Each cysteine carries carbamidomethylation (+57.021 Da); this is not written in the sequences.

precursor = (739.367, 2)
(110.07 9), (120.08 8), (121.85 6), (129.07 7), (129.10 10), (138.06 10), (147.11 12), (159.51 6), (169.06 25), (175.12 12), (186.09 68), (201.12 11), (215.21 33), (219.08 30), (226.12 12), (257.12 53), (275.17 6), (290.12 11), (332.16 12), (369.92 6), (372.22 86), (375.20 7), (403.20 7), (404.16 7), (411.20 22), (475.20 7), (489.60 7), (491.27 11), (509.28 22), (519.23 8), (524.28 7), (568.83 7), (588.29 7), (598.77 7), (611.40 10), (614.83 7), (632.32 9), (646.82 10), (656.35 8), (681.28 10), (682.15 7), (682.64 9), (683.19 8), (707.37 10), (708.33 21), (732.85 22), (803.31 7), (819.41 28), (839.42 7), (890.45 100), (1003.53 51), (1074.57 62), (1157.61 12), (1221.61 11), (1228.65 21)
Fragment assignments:
y1 +K 147.11
y2 +Q 275.17
y3 +P 372.22
y4 +H 509.28
y5 +F 656.35
y6 +Y 819.41
y7 +A 890.45
y8 +I 1003.53
y9 +A 1074.57
y10 +M[Oxidation] 1221.61
y11 2+ +A 646.82
b2 +GQ 186.09
b3 +A 257.12
b4 +M[Oxidation] 404.16
b5 +A 475.20
b6 +I 588.29
y1-H2O 129.10
y4-H2O 491.27
y10-CH4SO 1157.61
y11-CH4SO 1228.65
y11-CH4SO 2+ 614.83
b2-NH3 169.06
b5-CH4SO 411.20
b6-CH4SO 524.28
p-CH4SO 2+ 707.37
int AM[Oxidation] 219.08
int PQ 226.12
int AM[Oxidation]A 290.12
int M[Oxidation]AI 332.16
int AM[Oxidation]AI 403.20
int AYFH 519.23
imm H 110.07
imm F 120.08
Likeliest peptide: GQAM[Oxidation]AIAYFHPQK
Probability: 99%
Modifications: oxidation on M4
Chemical formula: C67H100N18O18S
Calculated monoisotopic mass: 1476.7184 Da
Bond coverage: 11 of 12
Taxon: Mus musculus

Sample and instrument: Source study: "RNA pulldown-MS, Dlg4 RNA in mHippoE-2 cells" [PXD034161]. The sample is from Mus musculus. Proteolysis: trypsin. Data acquired on Q Exactive HF.